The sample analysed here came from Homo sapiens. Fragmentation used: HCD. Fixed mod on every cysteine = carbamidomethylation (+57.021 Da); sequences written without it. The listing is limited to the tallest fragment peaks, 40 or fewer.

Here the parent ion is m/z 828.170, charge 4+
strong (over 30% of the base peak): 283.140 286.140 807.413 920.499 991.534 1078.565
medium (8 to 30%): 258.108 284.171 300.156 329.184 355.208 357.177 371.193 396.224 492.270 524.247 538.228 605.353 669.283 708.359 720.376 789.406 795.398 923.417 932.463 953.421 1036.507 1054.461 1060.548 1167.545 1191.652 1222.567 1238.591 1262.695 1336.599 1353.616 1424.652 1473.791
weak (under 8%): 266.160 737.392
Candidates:
- GKKVADALTNAVAHVDDMPNALSALSDLHAHK, high
Modified residues: none; Intensity explained: 74%; From protein: Hemoglobin subunit alpha (HBA1, P69905); Residues: 60-91; Taxon: Homo sapiens; Measured neutral mass: 3308.651 Da; Order not fixed by the main ion series: G1-M18, P19-N20, H31-K32
Peak assignments: 284.171 = y2, 355.208 = y3, 492.270 = y4, 605.353 = y5, 720.376 = y6, 807.413 = y7, 920.499 = y8, 991.534 = y9, 1078.565 = y10, 1191.652 = y11, 1262.695 = y12, 1473.791 = y14, 737.392 = y14(2+), 266.160 = y2-H2O, 789.406 = y7-H2O, 1060.548 = y10-H2O, 258.108 = internal ADA, 283.140 = internal PNA, 286.140 = internal VAD, 300.156 = internal DAL, 329.184 = internal LTN, 357.177 = internal VADA, 371.193 = internal ADAL, 396.224 = internal PNAL